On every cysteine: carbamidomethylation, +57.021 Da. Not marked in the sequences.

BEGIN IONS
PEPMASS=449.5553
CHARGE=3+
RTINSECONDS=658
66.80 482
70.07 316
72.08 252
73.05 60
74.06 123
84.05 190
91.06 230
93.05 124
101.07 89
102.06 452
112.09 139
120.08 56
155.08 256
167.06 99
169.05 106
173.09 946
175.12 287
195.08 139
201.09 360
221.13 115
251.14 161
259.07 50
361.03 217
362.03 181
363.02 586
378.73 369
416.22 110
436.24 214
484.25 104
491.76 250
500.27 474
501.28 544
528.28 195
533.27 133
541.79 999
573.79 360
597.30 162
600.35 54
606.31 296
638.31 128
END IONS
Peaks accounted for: y1 at 175.12, y4 at 501.28, y4++ at 251.14, y5 at 600.35, y6++ at 378.73, y7++ at 436.24, y8++ at 500.27, y9++ at 573.79, y10++ at 638.31, b2 at 201.09, y4-NH3 at 484.25, y8-NH3++ at 491.76, y9-CH4SO++ at 541.79, y10-CH4SO++ at 606.31, a2 at 173.09, immonium P at 70.07, immonium V at 72.08, immonium T at 74.06, immonium E-H2O at 84.05, immonium Q at 101.07, immonium E at 102.06, immonium R-NH3 at 112.09
Candidates:
* AEM(ox)QDRVPQTR (prob. 0.99)
Molecular formula: C53H91N19O20S | Precursor mass error: +2.4 ppm | Intensity explained: 68% | Protein: M16 family peptidase (CCNA_02661, A0A0H3CB39) | Residues whose order the peaks leave open: P8-T10

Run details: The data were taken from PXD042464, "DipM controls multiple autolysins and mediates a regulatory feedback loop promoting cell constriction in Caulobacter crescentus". organism=Caulobacter vibrioides. The sample: strain: NA1000 derivative; material: cells; extract: anti-FLAG co-immunoprecipitation after formaldehyde crosslinking. Proteins were proteolysed with trypsin. Recorded with HCD fragmentation (instrument: Q Exactive Plus).